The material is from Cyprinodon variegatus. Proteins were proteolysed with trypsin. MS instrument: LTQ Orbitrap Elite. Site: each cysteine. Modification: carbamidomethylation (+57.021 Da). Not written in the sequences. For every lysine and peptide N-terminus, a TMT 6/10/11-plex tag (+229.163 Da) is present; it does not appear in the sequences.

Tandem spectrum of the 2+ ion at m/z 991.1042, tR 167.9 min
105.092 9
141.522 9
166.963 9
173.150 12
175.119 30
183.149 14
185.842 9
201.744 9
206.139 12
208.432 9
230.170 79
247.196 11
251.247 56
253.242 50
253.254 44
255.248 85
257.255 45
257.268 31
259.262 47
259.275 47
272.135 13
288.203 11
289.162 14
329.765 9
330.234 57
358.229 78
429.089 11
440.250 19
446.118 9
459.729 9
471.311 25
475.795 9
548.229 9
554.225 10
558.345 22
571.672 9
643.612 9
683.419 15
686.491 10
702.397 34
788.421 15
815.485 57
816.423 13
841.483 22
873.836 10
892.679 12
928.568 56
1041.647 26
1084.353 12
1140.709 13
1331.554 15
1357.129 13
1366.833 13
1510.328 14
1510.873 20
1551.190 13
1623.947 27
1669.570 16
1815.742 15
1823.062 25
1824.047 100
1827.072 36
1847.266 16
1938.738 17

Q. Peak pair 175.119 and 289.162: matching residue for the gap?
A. The gap is 114.043, which matches asparagine (N), residue mass 114.043.

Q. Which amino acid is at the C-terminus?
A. It is arginine (R).

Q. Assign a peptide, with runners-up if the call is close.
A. QLSSGLLLVTGPLALNR, 0.99

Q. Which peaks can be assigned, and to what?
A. y1+ 175.119, y2+ 289.162, y6+ 683.419, y8+ 841.483, y15+ 1510.873, b1+ 358.229, b2+ 471.311, b3+ 558.345, b5+ 702.397, b6+ 815.485, b7+ 928.568, b8+ 1041.647, b9+ 1140.709, y2-NH3+ 272.135, a1+ 330.234, whole tag 230.170